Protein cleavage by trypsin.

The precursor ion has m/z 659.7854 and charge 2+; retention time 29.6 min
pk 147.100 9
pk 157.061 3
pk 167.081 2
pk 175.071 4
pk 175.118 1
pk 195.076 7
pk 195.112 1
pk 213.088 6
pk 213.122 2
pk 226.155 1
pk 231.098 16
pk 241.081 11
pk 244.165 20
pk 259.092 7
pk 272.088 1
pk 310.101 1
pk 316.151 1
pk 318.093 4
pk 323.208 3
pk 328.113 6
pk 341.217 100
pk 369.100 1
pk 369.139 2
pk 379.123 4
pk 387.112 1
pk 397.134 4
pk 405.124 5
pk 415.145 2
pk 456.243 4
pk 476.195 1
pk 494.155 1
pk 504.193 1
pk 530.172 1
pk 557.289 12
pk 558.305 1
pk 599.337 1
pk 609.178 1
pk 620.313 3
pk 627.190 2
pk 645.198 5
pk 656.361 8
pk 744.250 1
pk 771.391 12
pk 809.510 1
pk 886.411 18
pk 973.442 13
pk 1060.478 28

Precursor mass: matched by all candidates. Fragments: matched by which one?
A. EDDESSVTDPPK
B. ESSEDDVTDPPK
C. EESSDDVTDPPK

C (EESSDDVTDPPK). The b and y ion matches total 5 for A, 7 for B and 10 for C.

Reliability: 0.99
Fragment matches:
157.061: internal-SS-H2O
175.071: internal-SS
195.112: internal-PP
213.088: internal-DP
226.155: y2-H2O
231.098: a2
241.081: b2-H2O
244.165: y2
259.092: b2
316.151: internal-DVT
318.093: internal-SDD
323.208: y3-H2O
328.113: b3-H2O
341.217: y3
405.124: internal-SSDD
415.145: b4-H2O
456.243: y4
530.172: b5-H2O
557.289: y5
645.198: b6-H2O
656.361: y6
771.391: y7
886.411: y8
973.442: y9
1060.478: y10